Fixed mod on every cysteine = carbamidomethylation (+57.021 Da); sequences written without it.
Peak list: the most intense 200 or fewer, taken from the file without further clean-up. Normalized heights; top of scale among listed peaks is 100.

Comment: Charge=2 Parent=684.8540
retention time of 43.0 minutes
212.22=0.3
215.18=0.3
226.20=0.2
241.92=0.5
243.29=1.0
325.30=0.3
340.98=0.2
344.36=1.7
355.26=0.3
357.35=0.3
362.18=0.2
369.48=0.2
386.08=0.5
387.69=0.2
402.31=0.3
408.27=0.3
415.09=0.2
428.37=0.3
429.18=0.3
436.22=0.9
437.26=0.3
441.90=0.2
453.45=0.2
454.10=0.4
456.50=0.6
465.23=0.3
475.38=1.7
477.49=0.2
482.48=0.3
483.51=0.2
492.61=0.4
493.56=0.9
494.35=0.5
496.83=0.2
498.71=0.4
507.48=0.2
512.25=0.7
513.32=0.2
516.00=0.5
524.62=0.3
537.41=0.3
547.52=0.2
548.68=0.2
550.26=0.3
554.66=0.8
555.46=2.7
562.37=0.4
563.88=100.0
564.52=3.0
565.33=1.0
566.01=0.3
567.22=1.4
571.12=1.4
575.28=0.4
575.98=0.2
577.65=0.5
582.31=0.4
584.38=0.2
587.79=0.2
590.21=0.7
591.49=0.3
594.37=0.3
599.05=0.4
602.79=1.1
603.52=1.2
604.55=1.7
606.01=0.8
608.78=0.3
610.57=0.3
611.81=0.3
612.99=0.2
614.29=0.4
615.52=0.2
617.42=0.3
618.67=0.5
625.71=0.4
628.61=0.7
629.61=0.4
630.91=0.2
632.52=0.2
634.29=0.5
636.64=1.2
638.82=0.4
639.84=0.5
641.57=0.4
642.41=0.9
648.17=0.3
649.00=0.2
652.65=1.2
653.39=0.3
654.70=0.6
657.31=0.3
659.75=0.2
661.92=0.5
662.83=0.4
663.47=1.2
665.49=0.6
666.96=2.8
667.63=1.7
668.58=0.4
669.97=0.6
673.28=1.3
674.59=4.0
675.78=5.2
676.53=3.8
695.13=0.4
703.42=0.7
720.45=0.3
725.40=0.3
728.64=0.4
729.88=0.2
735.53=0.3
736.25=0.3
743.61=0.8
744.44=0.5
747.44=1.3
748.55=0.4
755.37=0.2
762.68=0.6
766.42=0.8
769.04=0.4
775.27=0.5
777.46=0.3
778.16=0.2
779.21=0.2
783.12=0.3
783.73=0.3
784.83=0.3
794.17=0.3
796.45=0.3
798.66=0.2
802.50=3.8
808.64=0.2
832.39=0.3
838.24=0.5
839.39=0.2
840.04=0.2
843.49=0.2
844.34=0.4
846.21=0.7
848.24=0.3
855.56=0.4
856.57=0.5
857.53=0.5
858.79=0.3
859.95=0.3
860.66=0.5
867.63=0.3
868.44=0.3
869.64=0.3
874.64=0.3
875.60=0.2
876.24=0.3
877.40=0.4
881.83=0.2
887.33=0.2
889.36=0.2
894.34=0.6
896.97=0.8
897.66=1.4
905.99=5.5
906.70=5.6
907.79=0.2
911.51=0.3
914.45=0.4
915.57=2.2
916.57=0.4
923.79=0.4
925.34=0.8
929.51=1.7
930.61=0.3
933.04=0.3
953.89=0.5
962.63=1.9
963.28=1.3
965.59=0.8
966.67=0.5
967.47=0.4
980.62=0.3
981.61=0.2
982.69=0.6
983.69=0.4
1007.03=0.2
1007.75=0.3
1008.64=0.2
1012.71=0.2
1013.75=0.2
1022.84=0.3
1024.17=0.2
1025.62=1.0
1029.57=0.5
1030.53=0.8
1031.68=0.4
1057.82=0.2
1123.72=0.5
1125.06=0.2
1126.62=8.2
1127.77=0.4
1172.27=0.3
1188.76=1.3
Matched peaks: 674.59 y5, 802.50 y6 +Q, 915.57 y7 +L, 1126.62 y9 +PN, 563.88 y9++, 675.78 prec-H2O++, 916.57 y7 isotope, 1127.77 y9 isotope
Peptide candidates: {"LEPNLQAQMYR(+6)": 0.99}
Modified residues: a heavy SILAC label on R11 | Elemental formula: C53[13C]6H95N17O18S | Precursor mass error: -2.1 ppm | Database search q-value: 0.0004 | Source protein: AP-2 complex subunit alpha-2 (Ap2a2, P17427) | Residues: 906-916 | Protein's organism: Mus musculus | Residues the ladder does not order: L1-E2, P3-N4, A7-R11

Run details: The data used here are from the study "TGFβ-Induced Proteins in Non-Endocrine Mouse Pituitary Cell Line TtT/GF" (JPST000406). Species sampled: Mus musculus. Recorded for this sample: strain: TtT/GF; material: cultured cells; silac mix: vehicle (light) and SB431542 TGFβ receptor I inhibitor (heavy); fraction: fraction 21. For digestion, trypsin was used. Measurements were performed with LTQ Orbitrap as the instrument. The fragment scans are low resolution (about ±0.5 m/z).